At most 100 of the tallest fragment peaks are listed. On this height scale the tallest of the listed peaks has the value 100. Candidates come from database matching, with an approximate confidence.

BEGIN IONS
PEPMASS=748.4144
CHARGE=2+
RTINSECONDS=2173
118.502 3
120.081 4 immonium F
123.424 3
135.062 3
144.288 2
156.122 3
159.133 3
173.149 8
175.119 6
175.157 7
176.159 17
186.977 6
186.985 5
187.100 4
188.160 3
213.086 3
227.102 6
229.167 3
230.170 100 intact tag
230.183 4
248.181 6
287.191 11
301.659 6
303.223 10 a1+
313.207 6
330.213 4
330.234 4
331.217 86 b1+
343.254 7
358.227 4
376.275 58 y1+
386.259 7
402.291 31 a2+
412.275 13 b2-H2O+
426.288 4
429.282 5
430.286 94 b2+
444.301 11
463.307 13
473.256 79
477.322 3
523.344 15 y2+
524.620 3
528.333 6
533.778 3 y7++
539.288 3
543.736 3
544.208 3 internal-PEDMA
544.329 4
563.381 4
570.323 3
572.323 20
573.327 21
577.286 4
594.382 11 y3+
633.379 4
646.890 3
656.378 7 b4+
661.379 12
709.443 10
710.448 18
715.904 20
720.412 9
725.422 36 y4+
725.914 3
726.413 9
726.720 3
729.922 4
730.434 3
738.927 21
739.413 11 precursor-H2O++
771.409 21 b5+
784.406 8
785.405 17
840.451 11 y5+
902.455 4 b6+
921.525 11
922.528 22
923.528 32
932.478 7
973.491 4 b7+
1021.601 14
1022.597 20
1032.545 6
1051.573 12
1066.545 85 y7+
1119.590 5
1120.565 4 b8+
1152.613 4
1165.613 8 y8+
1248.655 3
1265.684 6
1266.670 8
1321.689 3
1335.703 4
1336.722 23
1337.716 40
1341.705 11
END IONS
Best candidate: [TMT6plex]-TVPEDMAFK[TMT6plex] (confidence 99%)
Formula: C62[13C]8H112N12[15N]2O19S; Monoisotopic mass: 1494.8158 Da; Share of listed intensity explained: 47%; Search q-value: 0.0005; Residues whose order the peaks leave open: P3-E4
Probable co-eluting peptide: [TMT6plex]-GADVPDFVSK[TMT6plex] [z=2] - 358.23 -> b2+, 463.31 -> y2+, 473.26 -> b3+, 572.32 -> b4+, 709.44 -> y4+, 784.41 -> b6+, 921.53 -> y6+

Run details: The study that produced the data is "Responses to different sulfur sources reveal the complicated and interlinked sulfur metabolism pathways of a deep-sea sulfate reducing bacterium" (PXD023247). Source organism: Oceanidesulfovibrio marinus. Sample conditions: run type: fraction series; strain: CS1; material: cells. The enzyme used for digestion was trypsin. Instrument = Q Exactive Plus; fragmentation = HCD.